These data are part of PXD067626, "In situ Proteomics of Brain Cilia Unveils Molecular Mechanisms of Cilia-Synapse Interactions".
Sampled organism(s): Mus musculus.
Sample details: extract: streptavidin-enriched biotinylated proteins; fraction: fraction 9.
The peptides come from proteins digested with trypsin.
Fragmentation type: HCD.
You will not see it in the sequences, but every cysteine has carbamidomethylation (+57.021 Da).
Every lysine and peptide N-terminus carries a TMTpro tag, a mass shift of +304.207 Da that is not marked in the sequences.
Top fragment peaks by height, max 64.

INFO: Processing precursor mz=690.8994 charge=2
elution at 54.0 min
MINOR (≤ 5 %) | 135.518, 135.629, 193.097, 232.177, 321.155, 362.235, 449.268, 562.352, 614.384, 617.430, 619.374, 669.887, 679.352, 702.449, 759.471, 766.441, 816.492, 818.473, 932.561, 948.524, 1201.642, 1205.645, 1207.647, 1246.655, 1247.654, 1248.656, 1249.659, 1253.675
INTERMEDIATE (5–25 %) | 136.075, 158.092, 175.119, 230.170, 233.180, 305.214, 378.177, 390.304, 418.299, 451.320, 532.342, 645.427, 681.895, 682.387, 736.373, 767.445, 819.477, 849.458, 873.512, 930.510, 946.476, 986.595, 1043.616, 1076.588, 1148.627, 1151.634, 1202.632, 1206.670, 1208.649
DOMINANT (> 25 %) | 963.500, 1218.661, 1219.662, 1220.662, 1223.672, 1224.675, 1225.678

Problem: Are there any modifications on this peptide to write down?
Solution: No, none.

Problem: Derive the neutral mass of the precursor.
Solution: Evaluating 2 × (m/z − 1.00728) gives 1379.784 Da.

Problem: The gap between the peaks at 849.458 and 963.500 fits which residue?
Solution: The residue matching the gap of 114.042 is asparagine (N), residue mass 114.043.

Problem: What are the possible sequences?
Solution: LNIGGGGLGYR
Posterior probability: 0.99
Other candidates: none found

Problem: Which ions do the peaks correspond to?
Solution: y10 (963.50); y8 (736.37); y1 (175.12); b1 (418.30); b2 (532.34); b7 (873.51); p-NH3++ (682.39); b9 (1043.62); y9 (849.46); immonium Y (136.08); b8 (986.60); whole tag (305.21); b3 (645.43); p-H2O++ (681.90); y3-NH3 (378.18); b10 (1206.67); a1 (390.30); y10-NH3 (946.48); y1-NH3 (158.09); y7 (679.35); a3 (617.43); y2-NH3 (321.16); b4 (702.45); b5 (759.47); b6 (816.49)

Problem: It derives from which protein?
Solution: ATP-dependent RNA helicase DDX42 (Ddx42, Q810A7), residues 651 to 661.

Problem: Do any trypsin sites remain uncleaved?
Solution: Missed sites: 0.

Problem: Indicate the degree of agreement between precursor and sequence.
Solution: The mass error is -0.2 ppm, as the calculated m/z is 690.8996.